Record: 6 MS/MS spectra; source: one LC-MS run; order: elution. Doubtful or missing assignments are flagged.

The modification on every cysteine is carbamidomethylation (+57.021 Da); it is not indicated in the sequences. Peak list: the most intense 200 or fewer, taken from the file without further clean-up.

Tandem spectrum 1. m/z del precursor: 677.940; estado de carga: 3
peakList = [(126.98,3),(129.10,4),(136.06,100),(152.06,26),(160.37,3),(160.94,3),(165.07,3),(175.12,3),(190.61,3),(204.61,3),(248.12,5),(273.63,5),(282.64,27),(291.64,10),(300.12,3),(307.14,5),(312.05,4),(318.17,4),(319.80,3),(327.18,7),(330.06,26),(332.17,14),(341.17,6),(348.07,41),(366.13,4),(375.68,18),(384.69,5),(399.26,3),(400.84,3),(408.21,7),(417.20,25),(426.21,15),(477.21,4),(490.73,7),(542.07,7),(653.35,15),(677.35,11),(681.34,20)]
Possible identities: {"RGGHSSVS(ph)TESESSSFHSS": 0.35, "RGGHSSVST(ph)ESESSSFHSS": 0.30, "RGGHSSVSTESESSS(ph)FHSS": 0.05}
Observed mass: 2030.798 Da
Identified fragments, taking the likeliest candidate:
- 477.21: y4
- 408.21: b4
- 204.61: b4(2+)
- 248.12: b5(2+)
- 291.64: b6(2+)
- 681.34: b7
- 341.17: b7(2+)
- 282.64: b6-18(2+)
- 332.17: b7-18(2+)
- 375.68: b8-98(2+)
- 426.21: b9-98(2+)
- 490.73: b10-98(2+)
- 653.35: a7

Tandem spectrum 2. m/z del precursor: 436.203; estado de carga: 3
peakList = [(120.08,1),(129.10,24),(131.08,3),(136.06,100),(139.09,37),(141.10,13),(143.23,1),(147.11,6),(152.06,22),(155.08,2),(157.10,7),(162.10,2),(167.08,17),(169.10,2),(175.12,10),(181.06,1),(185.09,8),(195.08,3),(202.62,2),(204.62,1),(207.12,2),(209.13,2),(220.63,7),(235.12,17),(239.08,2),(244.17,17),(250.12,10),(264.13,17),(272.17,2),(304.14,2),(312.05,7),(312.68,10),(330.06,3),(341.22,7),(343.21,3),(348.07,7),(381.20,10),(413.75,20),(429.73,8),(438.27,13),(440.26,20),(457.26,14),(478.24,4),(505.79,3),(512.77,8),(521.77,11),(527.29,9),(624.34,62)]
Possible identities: {"SPPS(ph)PHPSPPAR": 0.50, "S(ph)PPSPHPSPPAR": 0.50}
Protein's organism: Homo sapiens | Observed mass: 1305.587 Da
Identified fragments, taking the likeliest candidate:
- 175.12: y1
- 343.21: y3
- 440.26: y4
- 220.63: y4(2+)
- 527.29: y5
- 624.34: y6
- 312.68: y6(2+)
- 381.20: y7(2+)
- 429.73: y8(2+)
- 185.09: b2
- 512.77: y10-98(2+)
- 167.08: b2-18
- 264.13: b3-18
- 157.10: a2

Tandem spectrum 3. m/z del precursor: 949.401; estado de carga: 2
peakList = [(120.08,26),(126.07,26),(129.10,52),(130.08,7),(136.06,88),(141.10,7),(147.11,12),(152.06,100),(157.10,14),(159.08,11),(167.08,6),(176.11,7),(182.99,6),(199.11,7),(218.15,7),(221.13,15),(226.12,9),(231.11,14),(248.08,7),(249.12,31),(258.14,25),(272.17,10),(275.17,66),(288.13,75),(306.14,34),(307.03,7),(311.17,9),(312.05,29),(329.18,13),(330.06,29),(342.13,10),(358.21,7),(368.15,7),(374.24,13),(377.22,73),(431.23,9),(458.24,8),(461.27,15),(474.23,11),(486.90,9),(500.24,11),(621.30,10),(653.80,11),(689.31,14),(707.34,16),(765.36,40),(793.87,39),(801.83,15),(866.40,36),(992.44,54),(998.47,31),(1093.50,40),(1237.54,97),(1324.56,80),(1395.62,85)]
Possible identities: {"FTGVASGSTGS(ph)TGSCSVGAK": 0.90, "FTGVASGSTGST(ph)GSCSVGAK": 0.05}
Modifications: phosphorylation on S11 | Protein's organism: Homo sapiens | Observed mass: 1896.787 Da
Identified fragments, taking the likeliest candidate:
- 147.11: y1
- 218.15: y2
- 275.17: y3
- 374.24: y4
- 461.27: y5
- 765.36: y8
- 866.40: y9
- 249.12: b2
- 306.14: b3
- 129.10: y1-18
- 258.14: y3-17
- 992.44: y11-98
- 1093.50: y12-98
- 1237.54: y14-98
- 1395.62: y16-98
- 231.11: b2-18
- 288.13: b3-18
- 458.24: b5-18
- 221.13: a2
- 157.10: int(GV)
- 159.08: int(TG)
- 329.18: int(TGVA)
- 120.08: imm. F

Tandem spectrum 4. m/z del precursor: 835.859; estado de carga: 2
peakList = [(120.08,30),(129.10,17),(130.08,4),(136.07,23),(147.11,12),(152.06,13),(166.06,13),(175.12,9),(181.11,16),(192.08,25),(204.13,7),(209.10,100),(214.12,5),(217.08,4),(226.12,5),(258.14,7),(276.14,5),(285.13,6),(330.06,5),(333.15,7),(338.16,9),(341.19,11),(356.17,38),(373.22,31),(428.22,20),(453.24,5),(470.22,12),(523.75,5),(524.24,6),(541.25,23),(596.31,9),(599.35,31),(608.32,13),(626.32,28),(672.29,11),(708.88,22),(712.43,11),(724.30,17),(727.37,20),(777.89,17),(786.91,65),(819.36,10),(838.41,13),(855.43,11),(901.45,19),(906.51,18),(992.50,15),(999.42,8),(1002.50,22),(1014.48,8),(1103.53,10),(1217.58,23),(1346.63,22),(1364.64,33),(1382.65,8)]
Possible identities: {"AHFNAMFQPSS(ph)PTR": 0.90, "AHFNAMFQPS(ph)SPTR": 0.10}
Modifications: phosphorylation on S11 | Protein's organism: Homo sapiens | Observed mass: 1669.703 Da
Identified fragments, taking the likeliest candidate:
- 175.12: y1
- 373.22: y3
- 724.30: y6
- 999.42: y8
- 209.10: b2
- 356.17: b3
- 470.22: b4
- 541.25: b5
- 672.29: b6
- 819.36: b7
- 626.32: y6-98
- 901.45: y8-98
- 1103.53: y10-98
- 1217.58: y11-98
- 1364.64: y12-98
- 338.16: b3-18
- 181.11: a2
- 226.12: int(QP)
- 285.13: int(HF)
- 333.15: int(FNA)
- 120.08: imm. F

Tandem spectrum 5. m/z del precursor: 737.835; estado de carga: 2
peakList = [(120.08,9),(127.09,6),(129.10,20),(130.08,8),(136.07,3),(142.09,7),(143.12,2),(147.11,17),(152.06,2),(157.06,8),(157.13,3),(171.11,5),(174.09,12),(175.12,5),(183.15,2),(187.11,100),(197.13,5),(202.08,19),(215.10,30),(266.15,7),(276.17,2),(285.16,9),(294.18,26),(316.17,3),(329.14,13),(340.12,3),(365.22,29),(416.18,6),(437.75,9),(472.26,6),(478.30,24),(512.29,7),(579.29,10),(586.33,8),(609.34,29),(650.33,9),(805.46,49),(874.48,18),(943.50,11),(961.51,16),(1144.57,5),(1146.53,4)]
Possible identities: {"DVNSSS(ph)PVMLAFK": 0.99}
Modifications: phosphorylation on S6 | Protein's organism: Homo sapiens | Observed mass: 1473.655 Da
Identified fragments:
- 147.11: y1
- 294.18: y2
- 365.22: y3
- 478.30: y4
- 609.34: y5
- 805.46: y7
- 1146.53: y10
- 215.10: b2
- 329.14: b3
- 416.18: b4
- 129.10: y1-18
- 130.08: y1-17
- 276.17: y2-18
- 874.48: y8-98
- 437.75: y8-98(2+)
- 961.51: y9-98
- 187.11: a2
- 174.09: int(NS-28)
- 197.13: int(PV)
- 202.08: int(NS)
- 316.17: int(MLA)
- 512.29: int(PVMLA)
- 120.08: imm. F

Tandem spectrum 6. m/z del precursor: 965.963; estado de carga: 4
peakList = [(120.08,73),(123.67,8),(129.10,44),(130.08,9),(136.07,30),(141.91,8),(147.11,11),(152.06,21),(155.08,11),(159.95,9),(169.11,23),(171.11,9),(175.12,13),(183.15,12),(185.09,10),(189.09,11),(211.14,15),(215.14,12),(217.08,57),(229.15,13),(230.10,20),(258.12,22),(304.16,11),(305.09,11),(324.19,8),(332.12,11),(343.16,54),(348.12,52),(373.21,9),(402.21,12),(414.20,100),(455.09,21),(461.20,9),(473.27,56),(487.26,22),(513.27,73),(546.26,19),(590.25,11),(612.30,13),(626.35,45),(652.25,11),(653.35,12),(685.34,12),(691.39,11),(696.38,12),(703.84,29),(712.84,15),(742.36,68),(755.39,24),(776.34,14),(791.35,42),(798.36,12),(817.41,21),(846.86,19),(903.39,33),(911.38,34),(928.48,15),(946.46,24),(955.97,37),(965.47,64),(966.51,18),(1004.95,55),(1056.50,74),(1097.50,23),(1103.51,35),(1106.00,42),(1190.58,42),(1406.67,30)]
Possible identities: {"SEMIEKPLFDFSLITTGIQEPQTDETRNS(ph)PTQK": 0.70, "SEMIEKPLFDFSLITTGIQEPQT(ph)DETRNSPTQK": 0.10, "SEMIEKPLFDFSLITTGIQEPQTDET(ph)RNSPTQK": 0.10}
Protein's organism: Homo sapiens | Observed mass: 3859.823 Da
Identified fragments, taking the likeliest candidate:
- 147.11: y1
- 473.27: y4
- 791.35: y13(2+)
- 1004.95: y17(2+)
- 1106.00: y19(2+)
- 217.08: b2
- 348.12: b3
- 590.25: b5
- 928.48: b8
- 1190.58: b10
- 712.84: b12(2+)
- 129.10: y1-18
- 130.08: y1-17
- 742.36: y13-98(2+)
- 846.86: y14-18(2+)
- 911.38: y15-17(2+)
- 955.97: y17-98(2+)
- 798.36: b7-17
- 1406.67: b12-18
- 703.84: b12-18(2+)
- 817.41: b14-17(2+)
- 189.09: a2
- 171.11: int(GI)
- 183.15: int(PL-28)
- 211.14: int(PL)
- 215.14: int(IT)
- 373.21: int(ITTG)
- 120.08: imm. F

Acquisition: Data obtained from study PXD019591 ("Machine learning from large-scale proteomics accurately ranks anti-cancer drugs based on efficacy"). The sample was obtained from Homo sapiens. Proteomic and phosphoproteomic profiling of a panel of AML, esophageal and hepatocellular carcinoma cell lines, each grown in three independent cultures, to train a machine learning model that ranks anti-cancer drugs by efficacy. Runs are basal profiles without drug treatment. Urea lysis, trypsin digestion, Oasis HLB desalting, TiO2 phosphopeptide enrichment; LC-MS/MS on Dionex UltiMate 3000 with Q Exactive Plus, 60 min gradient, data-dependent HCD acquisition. Recorded for this sample: material: cancer cell line. Protease for the digest: trypsin. The mass spectrometer used for acquisition was Q Exactive Plus.